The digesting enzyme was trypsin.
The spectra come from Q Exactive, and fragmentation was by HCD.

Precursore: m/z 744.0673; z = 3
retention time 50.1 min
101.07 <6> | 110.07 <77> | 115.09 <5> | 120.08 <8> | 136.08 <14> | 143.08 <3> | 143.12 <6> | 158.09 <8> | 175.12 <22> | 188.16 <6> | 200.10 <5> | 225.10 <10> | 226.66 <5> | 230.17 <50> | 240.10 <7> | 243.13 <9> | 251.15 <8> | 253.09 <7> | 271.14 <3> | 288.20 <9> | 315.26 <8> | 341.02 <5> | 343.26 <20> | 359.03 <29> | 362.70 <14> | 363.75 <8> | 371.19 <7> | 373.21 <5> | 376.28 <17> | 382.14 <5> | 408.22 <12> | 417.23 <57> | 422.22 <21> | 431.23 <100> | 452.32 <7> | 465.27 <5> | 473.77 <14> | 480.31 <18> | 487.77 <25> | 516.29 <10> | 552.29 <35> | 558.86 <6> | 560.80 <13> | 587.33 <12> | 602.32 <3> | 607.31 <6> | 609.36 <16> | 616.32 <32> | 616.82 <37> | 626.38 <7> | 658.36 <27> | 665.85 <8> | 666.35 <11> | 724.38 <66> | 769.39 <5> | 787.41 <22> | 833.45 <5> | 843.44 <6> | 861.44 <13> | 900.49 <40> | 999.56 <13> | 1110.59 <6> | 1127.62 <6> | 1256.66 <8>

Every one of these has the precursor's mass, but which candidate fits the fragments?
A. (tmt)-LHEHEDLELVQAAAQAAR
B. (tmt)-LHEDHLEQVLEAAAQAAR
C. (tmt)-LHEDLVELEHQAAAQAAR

B
Looking at matched b and y ions, we get 10 for A, 20 for B and 9 for C.

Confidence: 99%
Peak assignments: 101.07 -> immonium Q; 110.07 -> immonium H; 115.09 -> internal AA-CO; 143.08 -> internal AA; 158.09 -> y1-NH3+; 175.12 -> y1+; 200.10 -> internal AQ; 225.10 -> internal DH-CO; 230.17 -> whole tag; 243.13 -> internal LE; 251.15 -> internal HL; 253.09 -> internal DH; 271.14 -> internal AAQ; 315.26 -> a1+; 343.26 -> b1+; 362.70 -> b4++; 371.19 -> internal LEQ; 382.14 -> internal HED; 422.22 -> b5-H2O++; 431.23 -> b5++; 452.32 -> a2+; 480.31 -> b2+; 487.77 -> b6++; 516.29 -> y5+; 552.29 -> b7++; 587.33 -> y6+; 607.31 -> b8-H2O++; 609.36 -> b3+; 616.32 -> b8++; 616.82 -> b8++ isotope; 658.36 -> y7+; 665.85 -> b9++; 666.35 -> b9++ isotope; 724.38 -> b4+; 769.39 -> y8-H2O+; 787.41 -> y8+; 833.45 -> a5+; 843.44 -> b5-H2O+; 861.44 -> b5+; 900.49 -> y9+; 999.56 -> y10+; 1110.59 -> y11-NH3+; 1127.62 -> y11+; 1256.66 -> y12+